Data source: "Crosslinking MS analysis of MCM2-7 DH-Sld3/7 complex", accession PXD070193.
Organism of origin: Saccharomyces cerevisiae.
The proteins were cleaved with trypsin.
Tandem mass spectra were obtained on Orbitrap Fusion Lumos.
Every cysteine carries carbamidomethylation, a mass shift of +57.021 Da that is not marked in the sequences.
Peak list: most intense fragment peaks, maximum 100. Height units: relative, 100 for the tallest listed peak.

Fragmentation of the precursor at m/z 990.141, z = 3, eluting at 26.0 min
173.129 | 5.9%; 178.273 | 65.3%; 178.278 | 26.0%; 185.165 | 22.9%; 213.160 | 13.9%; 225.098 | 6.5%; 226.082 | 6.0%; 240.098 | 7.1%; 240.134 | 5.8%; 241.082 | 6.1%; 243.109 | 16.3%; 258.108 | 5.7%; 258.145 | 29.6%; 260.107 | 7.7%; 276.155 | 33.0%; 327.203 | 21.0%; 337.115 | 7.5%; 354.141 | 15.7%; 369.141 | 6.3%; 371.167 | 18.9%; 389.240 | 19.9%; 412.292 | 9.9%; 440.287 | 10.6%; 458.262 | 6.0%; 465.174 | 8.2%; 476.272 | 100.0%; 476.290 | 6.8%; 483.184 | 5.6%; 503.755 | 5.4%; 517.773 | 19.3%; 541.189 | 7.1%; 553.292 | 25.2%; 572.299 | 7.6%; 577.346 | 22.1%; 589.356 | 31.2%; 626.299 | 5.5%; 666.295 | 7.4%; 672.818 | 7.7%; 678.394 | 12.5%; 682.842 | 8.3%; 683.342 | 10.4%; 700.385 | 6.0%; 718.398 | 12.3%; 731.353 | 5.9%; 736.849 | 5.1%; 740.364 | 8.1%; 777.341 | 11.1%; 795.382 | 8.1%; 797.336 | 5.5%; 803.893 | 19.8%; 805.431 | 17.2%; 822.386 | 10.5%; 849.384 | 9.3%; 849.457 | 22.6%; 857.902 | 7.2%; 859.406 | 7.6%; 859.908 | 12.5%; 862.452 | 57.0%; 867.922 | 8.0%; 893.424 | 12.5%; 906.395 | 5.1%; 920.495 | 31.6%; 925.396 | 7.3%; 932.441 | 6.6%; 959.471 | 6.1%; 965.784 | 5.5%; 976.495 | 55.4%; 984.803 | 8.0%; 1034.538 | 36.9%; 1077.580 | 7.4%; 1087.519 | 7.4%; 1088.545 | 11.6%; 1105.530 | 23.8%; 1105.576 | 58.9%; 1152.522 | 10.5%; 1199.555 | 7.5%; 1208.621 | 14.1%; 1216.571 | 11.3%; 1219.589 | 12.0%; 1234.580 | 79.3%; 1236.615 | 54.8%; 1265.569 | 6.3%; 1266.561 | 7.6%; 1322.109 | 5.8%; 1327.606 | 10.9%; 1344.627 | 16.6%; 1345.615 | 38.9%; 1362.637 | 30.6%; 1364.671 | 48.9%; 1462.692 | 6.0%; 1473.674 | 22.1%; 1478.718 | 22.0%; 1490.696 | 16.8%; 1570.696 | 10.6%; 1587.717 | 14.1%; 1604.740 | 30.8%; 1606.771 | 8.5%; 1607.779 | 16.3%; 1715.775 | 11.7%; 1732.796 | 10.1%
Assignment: VINIHTGNANAMQNQQEENGSEISIEK (prob. 99%)
Modified residues: none
Chemical formula: C121H198N38O47S
Matched intensity: 79%
Taxon: Saccharomyces cerevisiae
Neutral mass: 2967.401 Da
Stretches of unproven order: V1-I2, G7-N8, E26-K27
Identified fragments: 276.155 -> y(2); 389.240 -> y(3); 476.272 -> y(4); 589.356 -> y(5); 718.398 -> y(6); 805.431 -> y(7); 862.452 -> y(8); 976.495 -> y(9); 1105.530 -> y(10); 1234.580 -> y(11); 1362.637 -> y(12); 1490.696 -> y(13); 1604.740 -> y(14); 1732.796 -> y(15); 213.160 -> b(2); 327.203 -> b(3); 440.287 -> b(4); 577.346 -> b(5); 678.394 -> b(6); 849.457 -> b(8); 920.495 -> b(9); 1034.538 -> b(10); 517.773 -> b(10)++; 1105.576 -> b(11); 553.292 -> b(11)++; 1236.615 -> b(12); 1364.671 -> b(13); 682.842 -> b(13)++; 1478.718 -> b(14); 1606.771 -> b(15); 803.893 -> b(15)++; 867.922 -> b(16)++; 932.441 -> b(17)++; 258.145 -> y(2)-H2O; 458.262 -> y(4)-H2O; 700.385 -> y(6)-H2O; 959.471 -> y(9)-NH3; 1087.519 -> y(10)-H2O; 1216.571 -> y(11)-H2O; 1344.627 -> y(12)-H2O; 1345.615 -> y(12)-NH3; 672.818 -> y(12)-H2O++; 1473.674 -> y(13)-NH3; 736.849 -> y(13)-H2O++; 1587.717 -> y(14)-NH3; 1715.775 -> y(15)-NH3; 857.902 -> y(15)-H2O++; 1088.545 -> b(11)-NH3; 1219.589 -> b(12)-NH3; 731.353 -> b(14)-NH3++; 795.382 -> b(15)-NH3++; 859.406 -> b(16)-NH3++; 185.165 -> a(2); 412.292 -> a(4); 1077.580 -> a(11); 1208.621 -> a(12); 240.098 -> int(QE-H2O); 243.109 -> int(QN); 258.108 -> int(QE); 260.107 -> int(MQ); 371.167 -> int(QNQ); 683.342 -> b(13)++ 13C; 859.908 -> b(16)-NH3++ 13C; 1607.779 -> b(15) 13C